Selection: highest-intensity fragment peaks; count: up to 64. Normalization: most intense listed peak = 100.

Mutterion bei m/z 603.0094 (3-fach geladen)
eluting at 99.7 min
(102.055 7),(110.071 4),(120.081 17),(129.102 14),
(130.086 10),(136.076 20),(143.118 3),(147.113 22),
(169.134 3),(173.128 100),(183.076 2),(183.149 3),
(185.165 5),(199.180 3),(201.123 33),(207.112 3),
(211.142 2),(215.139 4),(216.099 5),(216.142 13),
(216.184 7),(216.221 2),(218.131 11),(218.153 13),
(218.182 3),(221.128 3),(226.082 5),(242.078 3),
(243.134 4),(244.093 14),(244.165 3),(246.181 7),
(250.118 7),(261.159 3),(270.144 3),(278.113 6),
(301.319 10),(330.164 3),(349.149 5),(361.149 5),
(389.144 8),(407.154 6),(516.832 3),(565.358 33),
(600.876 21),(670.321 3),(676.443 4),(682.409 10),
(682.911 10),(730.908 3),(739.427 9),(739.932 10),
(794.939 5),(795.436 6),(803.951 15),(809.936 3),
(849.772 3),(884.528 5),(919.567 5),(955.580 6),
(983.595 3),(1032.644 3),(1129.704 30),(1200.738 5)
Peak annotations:
m/z 147.113: y1 +K
m/z 246.181: y2 +V
m/z 676.443: y6
m/z 919.567: y8 +SR
m/z 1032.644: y9 +L
m/z 516.832: y9^2
m/z 1129.704: y10 +P
m/z 565.358: y10^2
m/z 1200.738: y11 +A
m/z 600.876: y11^2
m/z 682.409: y12^2 +Y
m/z 739.427: y13^2 +N
m/z 803.951: y14^2 +E
m/z 201.123: b2 +SL
m/z 330.164: b3 +E
m/z 129.102: y1-H2O
m/z 130.086: y1-NH3
m/z 730.908: y13-NH3^2
m/z 794.939: y14-H2O^2
m/z 795.436: y14-NH3^2
m/z 173.128: a2
m/z 183.149: internal PL-CO
m/z 211.142: internal PL
m/z 215.139: internal LE-CO
m/z 216.099: internal EN-CO
m/z 226.082: internal EN-H2O
m/z 243.134: internal LE
m/z 244.093: internal EN
m/z 250.118: internal NY-CO
m/z 261.159: internal LF
m/z 278.113: internal NY
m/z 349.149: internal NYA
m/z 389.144: internal ENY-H2O
m/z 407.154: internal ENY
m/z 102.055: Imm-E
m/z 120.081: Imm-F
m/z 136.076: Imm-Y
m/z 682.911: y12^2 isotope
m/z 739.932: y13^2 isotope
Match: SLENYAPLSRIGLFVK, 99%
PTMs: none
Monoisotopic mass: 1806.0040 Da
Precursor error: +1.3 ppm
Matched intensity: 80%
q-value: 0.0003
From protein: Cytochrome b-c1 complex subunit 2, mitochondrial (Uqcrc2, Q9DB77)
Protein positions: 51-66

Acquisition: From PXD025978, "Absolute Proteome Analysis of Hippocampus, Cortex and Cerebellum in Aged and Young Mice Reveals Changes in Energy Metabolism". The material is from Mus musculus. Sample conditions: strain: C57BL/10J; extract: SDS lysate, MED FASP LysC and trypsin digest. The digestion used trypsin. How were the spectra acquired? On Q Exactive HF, using HCD.